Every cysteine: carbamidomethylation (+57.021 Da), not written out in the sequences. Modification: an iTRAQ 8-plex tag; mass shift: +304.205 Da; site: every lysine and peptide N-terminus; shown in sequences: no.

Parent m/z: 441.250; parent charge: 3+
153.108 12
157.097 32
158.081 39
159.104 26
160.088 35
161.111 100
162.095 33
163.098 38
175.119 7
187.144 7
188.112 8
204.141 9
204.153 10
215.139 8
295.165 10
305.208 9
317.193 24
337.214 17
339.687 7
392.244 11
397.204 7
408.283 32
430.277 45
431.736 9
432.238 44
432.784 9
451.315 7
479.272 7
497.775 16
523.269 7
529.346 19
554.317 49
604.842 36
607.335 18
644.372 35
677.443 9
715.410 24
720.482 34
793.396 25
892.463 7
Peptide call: SSQADVIAAR
ID confidence: almost certain
Close rivals: -
Modified residues: only the fixed ones
Elemental formula: C48[13C]7H96N17[15N]O19
Share of listed intensity explained: 25%
Cleavages seen: 8 of 9
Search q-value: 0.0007
From protein: Uncharacterized protein (PTTT1_LOCUS51080, A0A8J9X8U1)
Order not fixed by the main ion series: none
Identified fragments: 175.119 is y1, 317.193 is y3, 430.277 is y4, 529.346 is y5, 644.372 is y6, 715.410 is y7, 392.244 is b1, 479.272 is b2, 607.335 is b3, 793.396 is b5, 892.463 is b6

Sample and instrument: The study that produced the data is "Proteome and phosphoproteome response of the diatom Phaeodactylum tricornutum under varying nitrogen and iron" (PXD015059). Taxonomy: Phaeodactylum tricornutum. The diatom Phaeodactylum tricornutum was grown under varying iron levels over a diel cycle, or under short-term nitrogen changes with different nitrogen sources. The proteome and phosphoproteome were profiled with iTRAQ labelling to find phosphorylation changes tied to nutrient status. Sample details: material: cells. enzyme=trypsin. The instrument was LTQ Orbitrap Velos.